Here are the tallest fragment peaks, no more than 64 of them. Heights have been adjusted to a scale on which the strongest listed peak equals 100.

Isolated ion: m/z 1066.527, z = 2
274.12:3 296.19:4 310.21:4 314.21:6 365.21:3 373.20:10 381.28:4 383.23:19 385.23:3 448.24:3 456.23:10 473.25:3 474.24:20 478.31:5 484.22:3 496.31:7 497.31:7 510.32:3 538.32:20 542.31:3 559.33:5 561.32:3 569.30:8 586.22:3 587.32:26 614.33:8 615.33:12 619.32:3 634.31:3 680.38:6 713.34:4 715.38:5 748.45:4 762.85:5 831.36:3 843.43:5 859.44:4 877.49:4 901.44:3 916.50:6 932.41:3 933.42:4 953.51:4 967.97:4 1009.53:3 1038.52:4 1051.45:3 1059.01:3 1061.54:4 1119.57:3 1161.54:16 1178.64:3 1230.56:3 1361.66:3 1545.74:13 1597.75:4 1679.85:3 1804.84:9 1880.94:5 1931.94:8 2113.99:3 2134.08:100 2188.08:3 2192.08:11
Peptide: SLLC[Carbamidomethyl]LPSSISC[Carbamidomethyl]AQTPC[Carbamidomethyl]IPK [99%]
Modifications: carbamidomethylation on C4, carbamidomethylation on C11 and carbamidomethylation on C16; Cleavages seen: 9 of 18; Taxon: Homo sapiens; Precursor neutral mass: 2131.039 Da
Annotation:
b3-H2O 296.19
b3 314.21
b4-H2O 456.23
b4 474.24
a5 559.33
b5-H2O 569.30
b5 587.32
y5 614.33
y6 715.38
y7 843.43
b9-H2O 953.51
y10 1161.54
y12 1361.66
y14 1545.74
b15-H2O 1597.75
y17 1931.94

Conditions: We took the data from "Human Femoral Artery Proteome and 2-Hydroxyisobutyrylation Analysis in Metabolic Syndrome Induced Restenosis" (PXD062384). In terms of species, the sample is from Homo sapiens. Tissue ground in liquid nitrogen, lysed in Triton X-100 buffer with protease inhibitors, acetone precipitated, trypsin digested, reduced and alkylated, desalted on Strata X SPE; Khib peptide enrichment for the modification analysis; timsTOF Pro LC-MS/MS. The digesting enzyme was trypsin. Data acquired on timsTOF Pro. Peaks come from MaxQuant's processed lists, in which most multiply charged fragments are given as 1+.